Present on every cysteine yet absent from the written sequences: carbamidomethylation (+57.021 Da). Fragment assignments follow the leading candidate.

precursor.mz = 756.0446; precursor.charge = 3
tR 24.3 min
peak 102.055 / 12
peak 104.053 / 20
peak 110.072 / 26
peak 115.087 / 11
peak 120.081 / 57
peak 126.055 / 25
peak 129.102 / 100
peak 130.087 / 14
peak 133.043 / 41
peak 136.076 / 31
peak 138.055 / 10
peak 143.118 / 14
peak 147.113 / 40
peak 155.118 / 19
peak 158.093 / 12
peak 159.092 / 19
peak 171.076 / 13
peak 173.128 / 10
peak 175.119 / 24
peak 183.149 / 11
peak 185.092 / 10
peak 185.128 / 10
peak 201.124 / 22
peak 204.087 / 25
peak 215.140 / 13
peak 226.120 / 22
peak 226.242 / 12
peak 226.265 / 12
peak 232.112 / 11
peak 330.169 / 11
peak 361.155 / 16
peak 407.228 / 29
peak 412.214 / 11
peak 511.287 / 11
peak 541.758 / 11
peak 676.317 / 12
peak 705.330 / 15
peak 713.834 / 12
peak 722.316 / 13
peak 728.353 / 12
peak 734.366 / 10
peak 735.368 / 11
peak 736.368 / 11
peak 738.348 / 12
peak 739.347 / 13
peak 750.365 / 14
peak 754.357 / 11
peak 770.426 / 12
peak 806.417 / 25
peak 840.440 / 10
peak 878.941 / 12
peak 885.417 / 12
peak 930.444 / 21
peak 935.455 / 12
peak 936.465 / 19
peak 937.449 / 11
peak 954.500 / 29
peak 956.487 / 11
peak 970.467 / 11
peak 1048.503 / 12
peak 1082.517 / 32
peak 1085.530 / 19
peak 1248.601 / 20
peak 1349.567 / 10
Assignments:
147.113 y1 +K
407.228 y3 +PY
735.368 y6 +GRD
806.417 y7 +A
935.455 y8 +E
1082.517 y9 +F
541.758 y9²⁺
713.834 y13²⁺
155.118 b1 +[Delta:H(2)C(2)]-K
412.214 b4 +ADA
511.287 b5 +V
840.440 b8 +TLD
954.500 b10 +GG
1085.530 b11 +M
930.444 b18²⁺
129.102 y1-H2O
130.087 y1-NH3
676.317 y12-H2O²⁺
705.330 y13-NH3²⁺
936.465 b10-H2O
937.449 b10-NH3
970.467 b19-NH3²⁺
750.365 parent-NH3³⁺
173.128 internal VT-CO
201.124 internal VT
215.140 internal TL
102.055 E immonium
104.053 M immonium
120.081 F immonium
136.076 Y immonium
Peptide: [Delta:H(2)C(2)]-KADAVTLDGGMVFEAGRDPYK
Confidence in the match: 60%
Alternative assignments: other - 40%
Observed mass: 2265.112 Da

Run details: Protease used: trypsin. Note that the instrument was Orbitrap Exploris 480.